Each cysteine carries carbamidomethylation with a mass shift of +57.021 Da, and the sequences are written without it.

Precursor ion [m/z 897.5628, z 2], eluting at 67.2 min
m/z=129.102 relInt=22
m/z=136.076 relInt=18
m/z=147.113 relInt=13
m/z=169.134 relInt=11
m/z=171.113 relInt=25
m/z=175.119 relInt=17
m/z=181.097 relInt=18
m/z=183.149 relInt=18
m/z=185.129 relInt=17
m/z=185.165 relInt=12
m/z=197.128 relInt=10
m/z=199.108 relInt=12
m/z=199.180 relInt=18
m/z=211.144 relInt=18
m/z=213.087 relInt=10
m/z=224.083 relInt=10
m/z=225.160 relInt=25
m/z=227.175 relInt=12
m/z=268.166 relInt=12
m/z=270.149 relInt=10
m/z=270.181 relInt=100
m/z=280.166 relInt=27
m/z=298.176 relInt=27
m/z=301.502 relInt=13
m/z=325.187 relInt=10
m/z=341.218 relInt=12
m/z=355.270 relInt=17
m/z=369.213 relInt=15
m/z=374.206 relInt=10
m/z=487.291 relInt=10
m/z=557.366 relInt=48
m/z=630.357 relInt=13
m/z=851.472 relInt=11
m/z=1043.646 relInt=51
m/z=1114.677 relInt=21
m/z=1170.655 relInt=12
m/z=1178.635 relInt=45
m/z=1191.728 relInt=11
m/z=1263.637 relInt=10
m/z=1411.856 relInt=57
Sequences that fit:
  LGVIPTVAPYLLPTVLK	fairly confident, 90%
Modifications: none
Monoisotopic mass: 1793.1066 Da
Share of listed intensity explained: 67%
Cleavages seen: 7 of 16
Precursor neutral mass: 1793.111 Da
Peaks accounted for: [(129.102, "y1-H2O"), (136.076, "Imm-Y"), (147.113, "y1"), (171.113, "b2"), (181.097, "internal-PT-H2O"), (183.149, "internal-IP-CO"), (199.108, "internal-PT"), (199.180, "internal-LL-CO"), (211.144, "internal-IP"), (227.175, "internal-LL"), (268.166, "internal-VAP"), (270.181, "b3"), (280.166, "internal-PTV-H2O"), (298.176, "internal-PTV"), (369.213, "internal-PTVA"), (374.206, "internal-PYL"), (487.291, "internal-PYLL"), (557.366, "y5"), (1043.646, "y9"), (1114.677, "y10"), (1411.856, "y13")]

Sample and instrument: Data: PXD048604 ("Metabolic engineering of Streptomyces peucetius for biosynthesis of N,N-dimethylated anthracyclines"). Sample origin: Streptomyces peucetius subsp. caesius. Protein cleavage by trypsin. The mass spectrometer used was Q Exactive HF, with HCD as the fragmentation method.